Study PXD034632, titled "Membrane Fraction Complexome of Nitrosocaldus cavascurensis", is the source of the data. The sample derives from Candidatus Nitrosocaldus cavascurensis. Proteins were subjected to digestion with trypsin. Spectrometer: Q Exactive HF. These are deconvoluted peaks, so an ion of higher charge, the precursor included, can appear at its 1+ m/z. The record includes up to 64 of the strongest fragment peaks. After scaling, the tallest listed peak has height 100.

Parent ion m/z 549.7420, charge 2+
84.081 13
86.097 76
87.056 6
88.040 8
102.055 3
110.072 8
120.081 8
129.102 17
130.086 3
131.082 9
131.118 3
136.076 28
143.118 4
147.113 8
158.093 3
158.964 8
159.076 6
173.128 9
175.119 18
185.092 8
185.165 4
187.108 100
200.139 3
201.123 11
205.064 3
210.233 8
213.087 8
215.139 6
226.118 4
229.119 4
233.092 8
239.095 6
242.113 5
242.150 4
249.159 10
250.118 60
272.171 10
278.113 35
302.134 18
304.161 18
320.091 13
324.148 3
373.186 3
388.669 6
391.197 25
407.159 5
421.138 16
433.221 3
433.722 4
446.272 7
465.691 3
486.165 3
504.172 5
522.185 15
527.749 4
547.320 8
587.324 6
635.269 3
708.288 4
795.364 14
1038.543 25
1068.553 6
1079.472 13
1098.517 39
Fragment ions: 187.11 [y2 +PA]; 302.13 [y3 +D]; 708.29 [y7]; 278.11 [b2 +NY]; 391.20 [b3 +I]; 373.19 [b3-H2O]; 87.06 [a1]; 250.12 [a2]; 131.08 [int. TG-CO]; 159.08 [int. TG]; 185.09 [int. DP-CO]; 205.06 [int. GM[+15.9949]]; 213.09 [int. DP]; 215.14 [int. IT]; 320.09 [int. GM[+15.9949]D]; 407.16 [int. TTGM[+15.9949]]; 421.14 [int. TGM[+15.9949]D]; 86.10 [imm(L/I)]; 88.04 [imm(D)]; 136.08 [imm(Y)]
Peptide: NYITTGM[+15.9949]DPA, probability 0.35
Observed mass: 1097.469 Da